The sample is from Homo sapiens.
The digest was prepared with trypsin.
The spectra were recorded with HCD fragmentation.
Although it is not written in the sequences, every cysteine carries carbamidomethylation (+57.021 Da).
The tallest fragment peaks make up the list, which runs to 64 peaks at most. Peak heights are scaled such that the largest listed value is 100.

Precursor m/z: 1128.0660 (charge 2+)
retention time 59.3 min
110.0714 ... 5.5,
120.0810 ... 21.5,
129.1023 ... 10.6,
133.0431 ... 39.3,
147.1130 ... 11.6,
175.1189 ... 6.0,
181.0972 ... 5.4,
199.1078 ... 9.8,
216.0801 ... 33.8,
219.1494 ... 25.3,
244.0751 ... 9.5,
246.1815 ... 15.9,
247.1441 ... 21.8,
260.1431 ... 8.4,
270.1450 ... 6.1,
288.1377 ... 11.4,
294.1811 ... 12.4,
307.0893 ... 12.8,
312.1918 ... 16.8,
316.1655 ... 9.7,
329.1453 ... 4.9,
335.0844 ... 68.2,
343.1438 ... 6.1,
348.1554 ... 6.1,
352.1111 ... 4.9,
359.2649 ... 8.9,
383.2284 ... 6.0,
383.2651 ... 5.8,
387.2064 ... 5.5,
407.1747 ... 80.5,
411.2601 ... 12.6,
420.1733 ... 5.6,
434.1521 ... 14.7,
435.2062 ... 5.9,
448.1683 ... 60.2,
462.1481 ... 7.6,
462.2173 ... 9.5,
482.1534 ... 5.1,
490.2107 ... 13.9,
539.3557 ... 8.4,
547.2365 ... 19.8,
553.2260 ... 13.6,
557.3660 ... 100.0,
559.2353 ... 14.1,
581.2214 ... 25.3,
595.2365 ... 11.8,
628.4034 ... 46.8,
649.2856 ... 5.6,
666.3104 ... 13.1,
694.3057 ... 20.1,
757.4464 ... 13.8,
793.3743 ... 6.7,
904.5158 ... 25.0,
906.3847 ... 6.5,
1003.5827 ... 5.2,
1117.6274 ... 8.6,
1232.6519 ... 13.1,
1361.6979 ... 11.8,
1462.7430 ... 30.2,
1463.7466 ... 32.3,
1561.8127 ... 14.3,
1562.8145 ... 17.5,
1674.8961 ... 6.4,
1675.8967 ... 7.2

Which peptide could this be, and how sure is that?
- (+43.01)-FVCMLVTEDNVFEAPTIVK (0.99)

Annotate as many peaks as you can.
120.08 -> F immonium | 129.10 -> y1-H2O | 133.04 -> C(cam) immonium | 147.11 -> y1 | 246.18 -> y2 | 270.15 -> internal APT | 294.18 -> internal PTI-H2O | 312.19 -> internal PTI | 329.15 -> internal DNV | 348.16 -> internal FEA | 359.26 -> y3 | 383.23 -> internal APTI | 411.26 -> internal PTIV | 539.36 -> y5-H2O | 553.23 -> a4 | 557.37 -> y5 | 581.22 -> b4 | 628.40 -> y6 | 666.31 -> a5 | 694.31 -> b5 | 757.45 -> y7 | 793.37 -> b6 | 904.52 -> y8 | 1003.58 -> y9 | 1117.63 -> y10 | 1232.65 -> y11 | 1361.70 -> y12 | 1462.74 -> y13 | 1463.75 -> y13 M+1 | 1561.81 -> y14 | 1562.81 -> y14 M+1 | 1674.90 -> y15 | 1675.90 -> y15 M+1

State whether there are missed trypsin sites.
None.

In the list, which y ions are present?
y1, y2, y3, y5, y6, y7, y8, y9, y10, y11, y12, y13, y14 and y15.

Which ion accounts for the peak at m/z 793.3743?
m/z 793.3743 is labelled b6, which refers to the first 6 residues (FVCMLV), charge 1+.